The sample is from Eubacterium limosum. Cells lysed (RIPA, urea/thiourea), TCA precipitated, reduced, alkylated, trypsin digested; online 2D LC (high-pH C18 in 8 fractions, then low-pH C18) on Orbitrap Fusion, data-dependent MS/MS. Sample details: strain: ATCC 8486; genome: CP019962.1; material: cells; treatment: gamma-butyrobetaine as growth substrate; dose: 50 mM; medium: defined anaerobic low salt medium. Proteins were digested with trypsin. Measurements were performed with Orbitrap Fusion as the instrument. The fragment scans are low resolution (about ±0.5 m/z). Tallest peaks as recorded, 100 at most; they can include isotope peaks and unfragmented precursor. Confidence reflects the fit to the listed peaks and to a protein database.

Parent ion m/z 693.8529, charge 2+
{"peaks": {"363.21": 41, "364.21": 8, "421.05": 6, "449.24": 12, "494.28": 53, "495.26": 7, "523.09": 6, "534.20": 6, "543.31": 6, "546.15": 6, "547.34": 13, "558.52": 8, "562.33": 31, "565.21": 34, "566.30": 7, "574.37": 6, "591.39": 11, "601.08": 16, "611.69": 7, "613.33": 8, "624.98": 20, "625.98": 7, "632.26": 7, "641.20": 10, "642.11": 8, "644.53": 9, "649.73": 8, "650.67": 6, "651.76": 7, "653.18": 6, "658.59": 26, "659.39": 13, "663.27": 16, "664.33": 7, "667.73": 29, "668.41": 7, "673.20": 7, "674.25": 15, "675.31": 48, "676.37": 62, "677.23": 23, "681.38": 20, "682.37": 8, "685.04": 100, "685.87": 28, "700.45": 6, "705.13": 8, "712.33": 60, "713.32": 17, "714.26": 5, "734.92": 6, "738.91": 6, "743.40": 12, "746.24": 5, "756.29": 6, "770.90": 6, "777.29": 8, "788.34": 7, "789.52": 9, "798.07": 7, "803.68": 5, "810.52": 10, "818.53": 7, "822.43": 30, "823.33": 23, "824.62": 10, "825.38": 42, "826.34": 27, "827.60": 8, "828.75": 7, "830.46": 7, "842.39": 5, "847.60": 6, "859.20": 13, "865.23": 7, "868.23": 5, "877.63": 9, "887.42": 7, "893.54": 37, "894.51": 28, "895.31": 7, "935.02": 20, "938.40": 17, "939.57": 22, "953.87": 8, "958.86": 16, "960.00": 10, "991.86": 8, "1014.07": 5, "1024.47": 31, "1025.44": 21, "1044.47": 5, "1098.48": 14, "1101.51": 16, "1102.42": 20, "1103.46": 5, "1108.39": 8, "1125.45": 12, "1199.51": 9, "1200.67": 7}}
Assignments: y3+ +TDK = 363.21 | y4+ +M = 494.28 | y5+ +A = 565.21 | y6+ +F = 712.33 | y7+ +I = 825.38 | y8+ +I = 938.40 | y9+ +Y = 1101.51 | y10++ +V = 601.08 | y11++ +D = 658.59 | b4+ = 449.24 | b5+ +I = 562.33 | b6+ +I = 675.31 | b7+ +F = 822.43 | b8+ +A = 893.54 | b9+ +M = 1024.47 | b10+ +T = 1125.45 | a5+ = 534.20 | p-H2O++ = 685.04 | y3+ iso1 = 364.21 | y4+ iso1 = 495.26 | y5+ iso1 = 566.30 | y6+ iso1 = 713.32 | y7+ iso1 = 826.34 | b9+ iso1 = 1025.44
Peptide candidates:
  ADVYIIFAMTDK (99%)
PTMs: none | Formula: C64H99N13O19S | Calculated mass: 1385.6901 Da | Intensity explained: 46% | Bonds covered: 10 of 11 | Source protein: Acyl-CoA dehydrogenase (B2M23_01180, A0AAC9W1U1) | Location: 163-174 | Taxon: Eubacterium limosum | Measured neutral mass: 1385.691 Da